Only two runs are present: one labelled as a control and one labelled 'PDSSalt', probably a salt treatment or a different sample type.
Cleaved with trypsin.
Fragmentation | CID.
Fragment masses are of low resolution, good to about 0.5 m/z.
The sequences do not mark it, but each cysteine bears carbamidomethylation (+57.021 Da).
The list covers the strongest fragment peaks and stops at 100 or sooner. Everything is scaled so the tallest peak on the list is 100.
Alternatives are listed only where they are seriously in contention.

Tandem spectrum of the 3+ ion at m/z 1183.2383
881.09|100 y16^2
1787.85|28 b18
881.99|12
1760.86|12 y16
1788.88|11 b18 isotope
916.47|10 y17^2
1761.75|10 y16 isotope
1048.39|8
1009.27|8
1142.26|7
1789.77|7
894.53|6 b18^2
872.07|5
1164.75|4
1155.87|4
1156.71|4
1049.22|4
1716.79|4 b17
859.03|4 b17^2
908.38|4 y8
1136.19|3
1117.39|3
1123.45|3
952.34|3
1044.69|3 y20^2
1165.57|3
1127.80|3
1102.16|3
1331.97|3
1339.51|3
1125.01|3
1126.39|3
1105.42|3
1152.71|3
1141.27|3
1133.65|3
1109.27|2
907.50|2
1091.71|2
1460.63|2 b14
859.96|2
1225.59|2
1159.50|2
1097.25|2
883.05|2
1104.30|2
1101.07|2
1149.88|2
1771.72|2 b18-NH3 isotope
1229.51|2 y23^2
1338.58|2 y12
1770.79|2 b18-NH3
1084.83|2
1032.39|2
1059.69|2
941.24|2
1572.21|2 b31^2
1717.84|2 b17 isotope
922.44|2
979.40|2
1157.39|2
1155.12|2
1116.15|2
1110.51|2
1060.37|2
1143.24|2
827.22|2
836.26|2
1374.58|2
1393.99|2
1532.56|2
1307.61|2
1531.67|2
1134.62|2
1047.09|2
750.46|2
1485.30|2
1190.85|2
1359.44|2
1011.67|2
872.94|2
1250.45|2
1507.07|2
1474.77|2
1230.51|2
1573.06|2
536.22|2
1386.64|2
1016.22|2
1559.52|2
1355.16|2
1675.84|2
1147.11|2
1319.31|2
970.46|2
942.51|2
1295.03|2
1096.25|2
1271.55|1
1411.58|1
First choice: AASAIESFALEQLEANAAPPEVSELTSADVMEEK (prob. 90%)
PTMs: none
Elemental formula: C152H243N37O58S
Calculated monoisotopic mass: 3546.6923 Da
Share of listed intensity explained: 48%
Order not fixed by the main ion series: A1-E11, Q12-E14, A15-A17, P19-V22, S23-T26, S27-M31, E32-K34